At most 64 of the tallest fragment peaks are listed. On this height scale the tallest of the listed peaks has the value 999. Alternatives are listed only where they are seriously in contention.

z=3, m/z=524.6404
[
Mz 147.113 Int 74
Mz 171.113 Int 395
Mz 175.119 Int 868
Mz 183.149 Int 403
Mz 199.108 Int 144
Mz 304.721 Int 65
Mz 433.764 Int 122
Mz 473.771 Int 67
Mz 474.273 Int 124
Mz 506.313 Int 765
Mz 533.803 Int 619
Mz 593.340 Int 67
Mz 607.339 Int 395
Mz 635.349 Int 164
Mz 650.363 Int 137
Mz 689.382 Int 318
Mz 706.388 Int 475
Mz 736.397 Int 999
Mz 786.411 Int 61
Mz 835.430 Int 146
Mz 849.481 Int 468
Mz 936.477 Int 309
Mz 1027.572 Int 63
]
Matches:
1) RRPIITEAEFLAR, 0.99
Modified residues: none
Formula: C70H118N22O19
Explained intensity: 53%
Observed mass: 1570.899 Da
Residues whose order the peaks leave open: R1-I5, L11-A12
Matched peaks: y1 (175.119) | y4 (506.313) | y5 (635.349) | y6 (706.388) | y7 (835.430) | y8 (936.477) | b7++ (433.764) | b9++ (533.803) | b10++ (607.339)

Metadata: Sample details: organism: Homo sapiens (ancient); material: dental calculus; extract: demineralized, SP3 protein extraction. Digested with trypsin. Spectrometer: Q Exactive.